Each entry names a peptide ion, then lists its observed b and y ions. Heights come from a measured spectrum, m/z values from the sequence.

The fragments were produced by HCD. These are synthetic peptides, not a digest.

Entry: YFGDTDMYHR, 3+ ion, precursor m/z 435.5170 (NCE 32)
156.593 / 31 = y2^2
175.119 / 647 = y1
238.124 / 94 = y3^2
303.644 / 174 = y4^2
311.139 / 88 = b2
312.178 / 633 = y2
361.158 / 159 = y5^2
368.160 / 20 = b3
411.682 / 436 = y6^2
469.195 / 200 = y7^2
475.241 / 999 = y3
497.706 / 363 = y8^2
571.240 / 110 = y9^2
606.282 / 993 = y4
699.262 / 21 = b6
721.309 / 801 = y5
822.356 / 544 = y6
937.383 / 231 = y7
994.405 / 443 = y8

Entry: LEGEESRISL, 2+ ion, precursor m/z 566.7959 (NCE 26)
132.102 / 31 = y1
219.134 / 86 = y2
243.134 / 379 = b2
300.155 / 42 = b3
332.218 / 8 = y3
401.190 / 33 = b7^2
429.198 / 34 = b4
445.733 / 10 = y8^2
457.733 / 19 = b8^2
488.319 / 18 = y4
501.249 / 57 = b9^2
510.254 / 43 = y9^2
575.351 / 102 = y5
704.394 / 159 = y6
801.374 / 38 = b7
833.436 / 59 = y7
890.458 / 999 = y8
914.458 / 70 = b8
1001.490 / 65 = b9
1019.500 / 184 = y9

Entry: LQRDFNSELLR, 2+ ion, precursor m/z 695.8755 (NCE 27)
175.119 / 999 = y1
242.150 / 213 = b2
288.203 / 78 = y2
398.251 / 272 = b3
401.287 / 693 = y3
495.736 / 132 = b8^2
513.278 / 574 = b4
530.330 / 57 = y4
552.278 / 144 = b9^2
575.304 / 191 = y9^2
617.362 / 159 = y5
639.333 / 68 = y10^2
731.405 / 211 = y6
774.389 / 54 = b6
878.473 / 579 = y7
990.464 / 907 = b8
993.500 / 525 = y8
1103.548 / 468 = b9
1216.632 / 712 = b10

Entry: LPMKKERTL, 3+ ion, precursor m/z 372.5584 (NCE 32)
132.102 / 13 = y1
233.150 / 15 = y2
323.698 / 19 = y5^2
387.745 / 254 = y6^2
389.251 / 126 = y3
453.265 / 382 = y7^2
492.787 / 30 = b8^2
501.792 / 636 = y8^2
518.293 / 358 = y4
646.388 / 999 = y5
774.483 / 978 = y6
905.524 / 481 = y7

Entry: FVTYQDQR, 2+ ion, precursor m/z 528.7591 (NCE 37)
175.119 / 115 = y1
247.144 / 184 = b2
273.635 / 5 = y4^2
303.178 / 776 = y2
348.192 / 31 = b3
355.167 / 16 = y5^2
418.204 / 73 = y3
546.263 / 231 = y4
709.326 / 278 = y5
810.374 / 999 = y6
909.442 / 88 = y7

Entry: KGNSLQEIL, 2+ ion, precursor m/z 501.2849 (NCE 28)
132.102 / 261 = y1
186.124 / 2 = b2
245.186 / 100 = y2
250.645 / 14 = b5^2
300.167 / 11 = b3
314.674 / 94 = b6^2
374.229 / 8 = y3
379.196 / 139 = b7^2
387.199 / 19 = b4
435.738 / 9 = b8^2
500.283 / 136 = b5
502.287 / 7 = y4
628.341 / 209 = b6
757.384 / 999 = b7
870.468 / 339 = b8

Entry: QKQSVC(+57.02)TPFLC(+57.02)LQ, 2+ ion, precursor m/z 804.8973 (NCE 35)
147.076 / 999 = y1
257.161 / 65 = b2
260.160 / 624 = y2
385.219 / 114 = b3
416.703 / 16 = b7^2
420.191 / 201 = y3
472.251 / 50 = b4
533.275 / 34 = y4
538.763 / 28 = b9^2
571.320 / 61 = b5
595.305 / 21 = b10^2
731.350 / 34 = b6
777.396 / 127 = y6
832.398 / 99 = b7
1076.519 / 63 = b9
1189.603 / 50 = b10

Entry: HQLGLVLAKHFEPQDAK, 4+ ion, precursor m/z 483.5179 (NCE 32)
147.113 / 479 = y1
218.150 / 412 = y2
231.121 / 89 = y4^2
266.125 / 394 = b2
279.648 / 137 = y5^2
333.177 / 151 = y3
379.209 / 80 = b3
428.563 / 89 = y11^3
436.230 / 585 = b4
461.235 / 93 = y4
461.586 / 61 = y12^3
486.233 / 354 = y8^2
549.314 / 999 = b5
558.288 / 827 = y5
571.974 / 169 = b15^3
585.799 / 347 = y10^2
642.341 / 782 = y11^2
648.383 / 394 = b6
687.331 / 94 = y6
691.875 / 190 = y12^2
834.399 / 225 = y7
971.458 / 170 = y8

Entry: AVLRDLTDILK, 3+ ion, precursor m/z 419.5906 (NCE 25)
147.113 / 59 = y1
171.113 / 82 = b2
187.144 / 1 = y3^2
220.653 / 2 = b4^2
244.658 / 1 = y4^2
260.197 / 46 = y2
278.166 / 5 = b5^2
284.197 / 1 = b3
295.181 / 6 = y5^2
334.708 / 1 = b6^2
373.281 / 46 = y3
440.298 / 2 = b4
442.745 / 3 = b8^2
487.287 / 35 = y8^2
488.308 / 45 = y4
543.830 / 999 = y9^2
555.325 / 22 = b5
589.356 / 46 = y5
593.364 / 178 = y10^2
668.409 / 22 = b6
702.440 / 5 = y6
769.457 / 2 = b7
817.467 / 8 = y7
884.484 / 8 = b8
997.568 / 3 = b9

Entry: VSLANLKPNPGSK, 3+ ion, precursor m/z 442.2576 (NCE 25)
147.113 / 14 = y1
187.108 / 129 = b2
194.613 / 1 = y4^2
234.145 / 13 = y2
291.166 / 4 = y3
300.161 / 10 = y6^2
300.192 / 8 = b3
363.729 / 1 = b7^2
364.208 / 9 = y7^2
371.229 / 5 = b4
388.219 / 49 = y4
412.255 / 12 = b8^2
420.751 / 12 = y8^2
477.772 / 128 = y9^2
485.272 / 2 = b5
502.262 / 4 = y5
513.291 / 318 = y10^2
546.314 / 1 = b11^2
569.833 / 537 = y11^2
598.356 / 3 = b6
599.315 / 161 = y6
613.349 / 999 = y12^2
727.410 / 39 = y7
840.494 / 14 = y8
954.537 / 11 = y9
1025.574 / 10 = y10

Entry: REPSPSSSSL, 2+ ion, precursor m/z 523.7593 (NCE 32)
132.102 / 548 = y1
219.134 / 988 = y2
284.148 / 91 = b5^2
286.151 / 214 = b2
306.166 / 89 = y3
327.664 / 209 = b6^2
371.180 / 35 = b7^2
393.198 / 36 = y4
414.696 / 41 = b8^2
458.212 / 28 = b9^2
470.236 / 999 = b4
567.289 / 12 = b5
577.283 / 177 = y6
654.321 / 733 = b6
664.315 / 14 = y7
741.353 / 801 = b7
761.368 / 33 = y8
828.385 / 894 = b8
915.417 / 582 = b9

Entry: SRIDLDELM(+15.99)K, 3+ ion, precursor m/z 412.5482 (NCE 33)
147.113 / 132 = y1
236.629 / 22 = b4^2
244.140 / 136 = b2
294.148 / 173 = y2
357.224 / 45 = b3
407.232 / 121 = y3
472.251 / 999 = b4
536.275 / 90 = y4
585.336 / 156 = b5
651.302 / 81 = y5
700.362 / 154 = b6
829.405 / 35 = b7